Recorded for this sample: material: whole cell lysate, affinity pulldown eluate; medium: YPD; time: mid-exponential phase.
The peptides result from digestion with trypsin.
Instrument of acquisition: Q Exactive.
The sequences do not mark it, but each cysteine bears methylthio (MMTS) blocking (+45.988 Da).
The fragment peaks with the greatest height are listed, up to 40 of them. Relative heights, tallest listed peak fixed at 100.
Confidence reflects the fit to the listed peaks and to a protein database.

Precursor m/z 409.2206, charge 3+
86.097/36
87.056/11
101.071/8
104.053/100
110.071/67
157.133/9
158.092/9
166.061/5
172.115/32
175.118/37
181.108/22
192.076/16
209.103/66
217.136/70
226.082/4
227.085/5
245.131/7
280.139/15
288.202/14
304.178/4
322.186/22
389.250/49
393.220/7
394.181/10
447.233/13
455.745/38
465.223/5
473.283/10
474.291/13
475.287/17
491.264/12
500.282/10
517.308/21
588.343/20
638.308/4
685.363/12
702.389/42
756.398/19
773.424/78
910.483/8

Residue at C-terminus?
R (arginine).

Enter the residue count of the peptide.
It has 11 residues.

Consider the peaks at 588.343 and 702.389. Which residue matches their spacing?
Gap: 114.046 | Match: asparagine (N) | Residue mass: 114.043

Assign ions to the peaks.
175.118,y(1)
288.202,y(2)
389.250,y(3)
517.308,y(4)
588.343,y(5)
702.389,y(6)
773.424,y(7)
910.483,y(8)
455.745,y(8)^2
491.264,y(9)^2
245.131,b(2)
638.308,b(6)
158.092,y(1)-17
500.282,y(4)-17
685.363,y(6)-17
756.398,y(7)-17
447.233,y(8)-17^2
217.136,a(2)
181.108,AH-28 internal
209.103,AH internal
280.139,AHA internal
322.186,LAH internal
393.220,LAHA internal
394.181,AHAN internal
86.097,immonium L/I
87.056,immonium N
101.071,immonium Q
104.053,immonium M
110.071,immonium H

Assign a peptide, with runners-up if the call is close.
MLAHANAQTIR (0.99)